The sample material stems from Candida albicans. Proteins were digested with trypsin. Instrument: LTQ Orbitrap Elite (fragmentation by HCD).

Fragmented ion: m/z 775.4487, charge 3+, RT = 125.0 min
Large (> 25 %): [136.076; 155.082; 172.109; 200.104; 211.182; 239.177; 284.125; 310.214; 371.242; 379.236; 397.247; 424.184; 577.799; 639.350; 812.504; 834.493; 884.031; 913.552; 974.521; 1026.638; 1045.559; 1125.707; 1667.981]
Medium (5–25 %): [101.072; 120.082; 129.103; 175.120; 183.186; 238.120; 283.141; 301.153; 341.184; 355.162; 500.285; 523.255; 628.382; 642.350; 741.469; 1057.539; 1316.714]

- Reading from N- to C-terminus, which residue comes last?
  It is arginine (R).

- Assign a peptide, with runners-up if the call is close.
  QATASVVPSASSLVITALKEPVR
Probability correct: 99%

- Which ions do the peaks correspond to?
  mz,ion
101.072,a_1
172.109,a_2
175.120,y_1
200.104,b_2
283.141,b_3-H2O
284.125,b_3-NH3
301.153,b_3
355.162,b_4-NH3
371.242,y_3
500.285,y_4
628.382,y_5
639.350,b_7-H2O
741.469,y_6
812.504,y_7
834.493,y_16 2+
884.031,y_17 2+
913.552,y_8
1026.638,y_9
1125.707,y_10
1667.981,y_16

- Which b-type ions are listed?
  b2 and b3.

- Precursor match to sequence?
  Expected m/z 775.4443; deviation +5.7 ppm.

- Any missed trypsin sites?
  1 skipped, after K19.